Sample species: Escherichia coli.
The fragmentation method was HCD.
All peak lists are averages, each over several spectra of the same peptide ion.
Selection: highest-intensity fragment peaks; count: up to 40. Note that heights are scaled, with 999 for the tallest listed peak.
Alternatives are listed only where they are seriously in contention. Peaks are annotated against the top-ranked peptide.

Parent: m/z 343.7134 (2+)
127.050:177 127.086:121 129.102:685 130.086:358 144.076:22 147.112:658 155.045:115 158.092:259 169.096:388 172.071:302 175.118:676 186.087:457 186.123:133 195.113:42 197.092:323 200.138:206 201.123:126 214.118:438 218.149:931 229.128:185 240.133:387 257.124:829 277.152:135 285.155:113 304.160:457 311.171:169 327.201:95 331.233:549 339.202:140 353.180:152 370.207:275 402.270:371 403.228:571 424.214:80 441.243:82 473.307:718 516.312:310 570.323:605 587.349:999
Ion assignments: 129.102 y1-H2O, 130.086 y1-NH3, 147.112 y1, 158.092 internal NA-CO, 186.087 internal NA, 186.123 a2, 197.092 b2-NH3, 200.138 y2-H2O, 201.123 y2-NH3, 214.118 b2, 218.149 y2, 257.124 internal NAA, 285.155 b3, 327.201 internal AALA, 331.233 y3, 370.207 internal NAAL, 402.270 y4, 473.307 y5, 570.323 y6-NH3, 587.349 y6
Leading candidate: VNAALAK (confidence 0.99)
Theoretical neutral mass: 685.4123 Da | Intensity explained: 67% | Bond coverage: 6 of 6